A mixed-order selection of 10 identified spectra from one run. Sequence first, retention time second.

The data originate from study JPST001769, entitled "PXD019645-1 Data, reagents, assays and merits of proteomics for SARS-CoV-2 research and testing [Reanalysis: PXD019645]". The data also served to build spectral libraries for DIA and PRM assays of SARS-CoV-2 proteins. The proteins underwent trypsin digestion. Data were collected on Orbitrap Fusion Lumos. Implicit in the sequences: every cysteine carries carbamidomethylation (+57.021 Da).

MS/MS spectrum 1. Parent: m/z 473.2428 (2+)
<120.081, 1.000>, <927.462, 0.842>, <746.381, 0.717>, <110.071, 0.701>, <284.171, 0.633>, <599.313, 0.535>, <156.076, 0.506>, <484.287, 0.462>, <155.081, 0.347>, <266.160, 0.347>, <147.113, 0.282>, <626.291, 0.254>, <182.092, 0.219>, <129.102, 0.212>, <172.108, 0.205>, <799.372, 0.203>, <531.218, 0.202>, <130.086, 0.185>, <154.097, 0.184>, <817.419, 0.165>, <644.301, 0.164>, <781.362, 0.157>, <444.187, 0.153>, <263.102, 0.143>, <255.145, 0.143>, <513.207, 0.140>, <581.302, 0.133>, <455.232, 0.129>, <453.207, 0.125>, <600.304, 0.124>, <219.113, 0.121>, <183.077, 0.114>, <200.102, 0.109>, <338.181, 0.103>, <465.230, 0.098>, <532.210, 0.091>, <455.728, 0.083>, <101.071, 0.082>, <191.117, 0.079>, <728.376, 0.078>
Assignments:
147.113,y1
599.313,y5
746.381,y6
817.419,y7
200.102,b2
799.372,b7
129.102,y1-18
130.086,y1-17
581.302,y5-18
728.376,y6-18
182.092,b2-18
183.077,b2-17
781.362,b7-18
101.071,a1
172.108,a2
191.117,int AF-28
219.113,int AF
453.207,int HDSL
110.071,imm H
120.081,imm F
Sequence: QAFHDSLK
Assignment confidence: 0.95
RT (min): 3.9

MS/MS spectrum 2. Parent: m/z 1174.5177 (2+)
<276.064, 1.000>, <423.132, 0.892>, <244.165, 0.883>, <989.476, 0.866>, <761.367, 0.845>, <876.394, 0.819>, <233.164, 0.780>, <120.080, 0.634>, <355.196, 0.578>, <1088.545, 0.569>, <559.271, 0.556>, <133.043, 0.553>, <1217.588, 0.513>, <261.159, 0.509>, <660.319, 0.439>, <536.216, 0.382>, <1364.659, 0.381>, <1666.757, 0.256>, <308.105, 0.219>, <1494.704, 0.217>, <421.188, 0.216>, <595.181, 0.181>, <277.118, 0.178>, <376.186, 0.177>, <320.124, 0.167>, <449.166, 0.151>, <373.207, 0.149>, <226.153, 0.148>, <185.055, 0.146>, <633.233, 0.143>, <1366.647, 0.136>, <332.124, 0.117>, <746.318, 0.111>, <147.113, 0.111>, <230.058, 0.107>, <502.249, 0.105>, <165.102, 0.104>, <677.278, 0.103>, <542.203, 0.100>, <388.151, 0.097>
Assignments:
147.113,y1
244.165,y2
373.207,y3
502.249,y4
559.271,y5
660.319,y6
761.367,y7
876.394,y8
989.476,y9
1088.545,y10
1217.588,y11
1364.659,y12
261.159,b2
421.188,b3
536.216,b4
226.153,y2-18
355.196,y3-18
233.164,a2
276.064,int CD
277.118,int EF
308.105,int FC
320.124,int DFG
376.186,int FEV
423.132,int FCD
449.166,int FGDE
120.080,imm F
133.043,imm C(cam)
Sequence: LFCDFGDEFEVLDTTGEEPK
Assignment confidence: 0.99
RT (min): 15.9

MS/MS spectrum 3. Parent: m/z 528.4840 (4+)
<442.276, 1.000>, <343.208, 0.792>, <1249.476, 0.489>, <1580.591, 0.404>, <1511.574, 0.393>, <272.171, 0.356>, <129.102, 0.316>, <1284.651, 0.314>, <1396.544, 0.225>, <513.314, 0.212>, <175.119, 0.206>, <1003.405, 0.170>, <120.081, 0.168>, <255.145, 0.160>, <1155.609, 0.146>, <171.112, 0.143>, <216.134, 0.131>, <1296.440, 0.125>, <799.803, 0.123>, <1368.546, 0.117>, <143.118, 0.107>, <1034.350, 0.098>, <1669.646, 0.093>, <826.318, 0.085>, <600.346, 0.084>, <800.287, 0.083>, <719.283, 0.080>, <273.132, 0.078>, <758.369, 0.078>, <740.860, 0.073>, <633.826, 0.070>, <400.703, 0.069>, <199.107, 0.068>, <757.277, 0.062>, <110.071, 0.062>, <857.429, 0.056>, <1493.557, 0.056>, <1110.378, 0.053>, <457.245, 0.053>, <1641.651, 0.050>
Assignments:
175.119,y1
272.171,y2
343.208,y3
442.276,y4
513.314,y5
600.346,y6
216.134,b2
719.283,b7
1003.405,b9
1249.476,b11
1396.544,b12
1511.574,b13
799.803,b14^2
1669.646,b15
199.107,b2-17
255.145,b3-18
1493.557,b13-18
1580.591,b14-18
826.318,b15-18^2
1368.546,a12
1641.651,a15
143.118,int AV-28
171.112,int AV
110.071,imm H
120.081,imm F
Sequence: SKGESDDFHMDFDSAVAPR
Assignment confidence: 0.99
RT (min): 9.1

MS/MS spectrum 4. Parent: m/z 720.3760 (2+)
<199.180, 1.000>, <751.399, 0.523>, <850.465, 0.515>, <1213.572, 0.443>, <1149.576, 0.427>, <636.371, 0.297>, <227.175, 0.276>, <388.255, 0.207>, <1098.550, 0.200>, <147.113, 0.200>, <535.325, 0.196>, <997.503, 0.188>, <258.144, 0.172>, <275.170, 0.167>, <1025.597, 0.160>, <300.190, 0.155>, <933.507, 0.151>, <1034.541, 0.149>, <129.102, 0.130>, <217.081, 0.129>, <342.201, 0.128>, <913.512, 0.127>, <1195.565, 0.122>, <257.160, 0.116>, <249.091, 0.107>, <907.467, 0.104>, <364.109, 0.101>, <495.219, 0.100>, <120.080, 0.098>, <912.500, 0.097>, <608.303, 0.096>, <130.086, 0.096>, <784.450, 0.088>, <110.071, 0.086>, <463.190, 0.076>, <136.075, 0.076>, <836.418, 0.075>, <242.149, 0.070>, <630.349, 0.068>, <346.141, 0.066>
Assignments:
147.113,y1
275.170,y2
388.255,y3
535.325,y4
636.371,y5
751.399,y6
850.465,y7
997.503,y8
1098.550,y9
1213.572,y10
227.175,b2
342.201,b3
129.102,y1-18
130.086,y1-17
257.160,y2-18
258.144,y2-17
933.507,y8-64
1149.576,y10-64
1195.565,y10-18
199.180,a2
217.081,int DT
242.149,int LQ
249.091,int TM[+15.9949]
120.080,imm F
Sequence: LLDTM[+15.9949]VDTFLQK
Assignment confidence: 0.99
RT (min): 12.4

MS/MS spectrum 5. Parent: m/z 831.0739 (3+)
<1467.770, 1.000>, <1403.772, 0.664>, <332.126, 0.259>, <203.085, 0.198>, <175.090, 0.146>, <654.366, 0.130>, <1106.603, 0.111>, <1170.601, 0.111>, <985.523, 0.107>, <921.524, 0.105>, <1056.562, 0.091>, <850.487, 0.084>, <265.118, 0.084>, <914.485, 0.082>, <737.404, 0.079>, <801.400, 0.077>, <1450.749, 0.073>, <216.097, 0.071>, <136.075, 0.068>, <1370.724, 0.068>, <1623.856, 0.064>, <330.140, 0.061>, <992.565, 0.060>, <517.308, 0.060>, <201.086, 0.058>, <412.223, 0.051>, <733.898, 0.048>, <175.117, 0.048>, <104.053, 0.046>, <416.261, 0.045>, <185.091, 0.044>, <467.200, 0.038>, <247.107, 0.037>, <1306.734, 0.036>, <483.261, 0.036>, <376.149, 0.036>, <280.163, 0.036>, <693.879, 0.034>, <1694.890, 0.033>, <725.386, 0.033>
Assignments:
175.117,y1
416.261,y3
517.308,y4
654.366,y5
801.400,y6
914.485,y7
985.523,y8
1056.562,y9
1170.601,y10
1370.724,y12
1467.770,y13
1623.856,y15
1694.890,y16
203.085,b2
332.126,b3
737.404,y6-64
850.487,y7-64
921.524,y8-64
992.565,y9-64
1106.603,y10-64
1403.772,y13-64
1450.749,y13-17
725.386,y13-18^2
175.090,a2
185.091,int PS
201.086,int AE
216.097,int TN
247.107,int YT-18
265.118,int YT
330.140,int NSAG
104.053,imm M
136.075,imm Y
Sequence: MAEYTNSAGVPSLNAALM[+15.9949]HTLQR
Assignment confidence: 0.99
RT (min): 11.9

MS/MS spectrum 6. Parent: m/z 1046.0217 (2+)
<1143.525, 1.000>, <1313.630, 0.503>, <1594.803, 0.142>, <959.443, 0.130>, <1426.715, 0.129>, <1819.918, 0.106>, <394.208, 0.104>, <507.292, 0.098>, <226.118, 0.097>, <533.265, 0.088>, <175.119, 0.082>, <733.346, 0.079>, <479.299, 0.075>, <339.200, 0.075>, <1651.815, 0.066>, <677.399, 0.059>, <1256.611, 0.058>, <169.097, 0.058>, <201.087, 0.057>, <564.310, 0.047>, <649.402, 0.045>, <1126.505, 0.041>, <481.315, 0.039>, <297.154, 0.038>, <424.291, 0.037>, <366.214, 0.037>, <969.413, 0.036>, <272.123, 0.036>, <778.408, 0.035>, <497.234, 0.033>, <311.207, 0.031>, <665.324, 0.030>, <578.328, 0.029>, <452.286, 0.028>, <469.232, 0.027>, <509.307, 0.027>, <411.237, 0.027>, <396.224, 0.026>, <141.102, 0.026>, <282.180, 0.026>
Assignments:
175.119,y1
533.265,y5
733.346,y7
959.443,y9
1143.525,y11
1256.611,y12
1313.630,y13
1426.715,y14
1594.803,y16
1651.815,y17
1819.918,y19
201.087,b2
272.123,b3
497.234,b6
665.324,b8
778.408,b9
1126.505,y11-17
141.102,int AP-28
169.097,int AP
226.118,int PAG
282.180,int PAL
297.154,int APAG
339.200,int GPAL
394.208,int PAGPA
452.286,int PALGL
507.292,int PAGPAL
Sequence: AEAPAGPALGLPSPEAESGVDR
Assignment confidence: 0.99
RT (min): 11.4

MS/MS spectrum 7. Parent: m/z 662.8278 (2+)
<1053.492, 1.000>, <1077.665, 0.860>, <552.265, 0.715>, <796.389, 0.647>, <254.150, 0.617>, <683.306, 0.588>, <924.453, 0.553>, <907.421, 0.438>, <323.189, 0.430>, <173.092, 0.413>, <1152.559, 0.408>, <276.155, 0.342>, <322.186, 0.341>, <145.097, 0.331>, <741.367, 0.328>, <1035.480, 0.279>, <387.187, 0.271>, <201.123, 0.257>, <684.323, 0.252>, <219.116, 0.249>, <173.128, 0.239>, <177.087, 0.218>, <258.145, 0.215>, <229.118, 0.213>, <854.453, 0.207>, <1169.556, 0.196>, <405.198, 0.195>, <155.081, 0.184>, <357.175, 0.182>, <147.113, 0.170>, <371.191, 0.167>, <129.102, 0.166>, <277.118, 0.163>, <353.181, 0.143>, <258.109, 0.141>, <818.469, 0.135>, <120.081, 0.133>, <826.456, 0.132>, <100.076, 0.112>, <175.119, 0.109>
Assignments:
147.113,y1
276.155,y2
405.198,y3
552.265,y4
683.306,y5
796.389,y6
924.453,y7
1053.492,y8
1152.559,y9
173.092,b2
129.102,y1-18
258.145,y2-18
387.187,y3-18
907.421,y7-17
1035.480,y8-18
155.081,b2-18
254.150,b3-18
145.097,a2
173.128,int TV-28
201.123,int TV
229.118,int VE
258.109,int EQ
277.118,int FE
353.181,int EQL-18
357.175,int VEQ
371.191,int EQL
120.081,imm F
Sequence: ATVEQLMFEEK
Assignment confidence: 0.99
RT (min): 11.1

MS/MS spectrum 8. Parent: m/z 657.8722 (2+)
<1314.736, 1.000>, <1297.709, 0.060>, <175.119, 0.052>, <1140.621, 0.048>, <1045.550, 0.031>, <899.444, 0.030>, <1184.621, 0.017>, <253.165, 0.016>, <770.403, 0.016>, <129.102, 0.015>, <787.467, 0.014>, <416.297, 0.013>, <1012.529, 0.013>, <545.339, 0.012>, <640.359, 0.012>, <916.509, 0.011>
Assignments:
175.119,y1
416.297,y3
545.339,y4
787.467,y6
916.509,y7
1045.550,y8
770.403,b6
899.444,b7
1012.529,b8
1140.621,b9
1184.621,y9-17
253.165,b2-17
1314.736,precursor
Sequence: LREEIEELKR
Assignment confidence: 0.99
RT (min): 5.1

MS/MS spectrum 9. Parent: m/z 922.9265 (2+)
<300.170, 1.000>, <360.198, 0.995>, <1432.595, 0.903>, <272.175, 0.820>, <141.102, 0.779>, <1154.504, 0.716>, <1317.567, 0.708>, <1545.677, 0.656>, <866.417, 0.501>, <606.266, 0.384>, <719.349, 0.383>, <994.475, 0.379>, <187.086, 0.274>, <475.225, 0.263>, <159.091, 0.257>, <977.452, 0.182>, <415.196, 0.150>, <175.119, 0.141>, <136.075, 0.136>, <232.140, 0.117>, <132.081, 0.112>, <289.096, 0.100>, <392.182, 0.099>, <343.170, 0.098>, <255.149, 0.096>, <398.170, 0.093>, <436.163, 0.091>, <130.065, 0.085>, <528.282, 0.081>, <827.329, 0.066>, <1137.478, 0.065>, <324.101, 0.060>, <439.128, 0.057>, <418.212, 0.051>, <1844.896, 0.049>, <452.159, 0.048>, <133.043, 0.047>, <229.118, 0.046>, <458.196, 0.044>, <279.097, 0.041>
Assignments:
175.119,y1
232.140,y2
360.198,y3
475.225,y4
606.266,y5
719.349,y6
866.417,y7
994.475,y8
1154.504,y9
1317.567,y10
1432.595,y11
1545.677,y12
300.170,b2
528.282,b4
343.170,y3-17
458.196,y4-17
977.452,y8-17
1137.478,y9-17
272.175,a2
229.118,int LD
279.097,int DY
289.096,int CQ
324.101,int YC
392.182,int LDY
415.196,int WLD
436.163,int CQF
439.128,int DYC
452.159,int YCQ
133.043,imm C(cam)
136.075,imm Y
159.091,imm W
Sequence: LWLDYCQFLMDQGR
Assignment confidence: 0.99
RT (min): 16.0

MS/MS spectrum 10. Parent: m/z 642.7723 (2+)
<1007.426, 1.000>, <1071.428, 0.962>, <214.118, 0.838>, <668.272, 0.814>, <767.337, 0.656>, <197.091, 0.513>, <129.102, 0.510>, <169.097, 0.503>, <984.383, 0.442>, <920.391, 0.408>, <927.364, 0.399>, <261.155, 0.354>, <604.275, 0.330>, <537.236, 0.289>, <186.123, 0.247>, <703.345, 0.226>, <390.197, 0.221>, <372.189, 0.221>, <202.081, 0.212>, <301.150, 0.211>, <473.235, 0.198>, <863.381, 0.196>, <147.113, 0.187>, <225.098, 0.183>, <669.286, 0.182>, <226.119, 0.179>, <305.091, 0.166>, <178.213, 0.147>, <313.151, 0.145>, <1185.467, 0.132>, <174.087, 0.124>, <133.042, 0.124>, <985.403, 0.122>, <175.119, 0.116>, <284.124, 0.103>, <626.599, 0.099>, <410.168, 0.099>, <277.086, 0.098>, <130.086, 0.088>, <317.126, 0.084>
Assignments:
147.113,y1
261.155,y2
390.197,y3
537.236,y4
668.272,y5
767.337,y6
927.364,y7
984.383,y8
1071.428,y9
1185.467,y10
214.118,b2
301.150,b3
129.102,y1-18
130.086,y1-17
372.189,y3-18
473.235,y4-64
604.275,y5-64
703.345,y6-64
920.391,y8-64
1007.426,y9-64
197.091,b2-17
284.124,b3-17
186.123,a2
174.087,int NS-28
202.081,int NS
277.086,int M[+15.9949]E
305.091,int SGC
317.126,int GCV
133.042,imm C(cam)
Sequence: VNSGCVMM[+15.9949]ENK
Assignment confidence: 0.95
RT (min): 4.0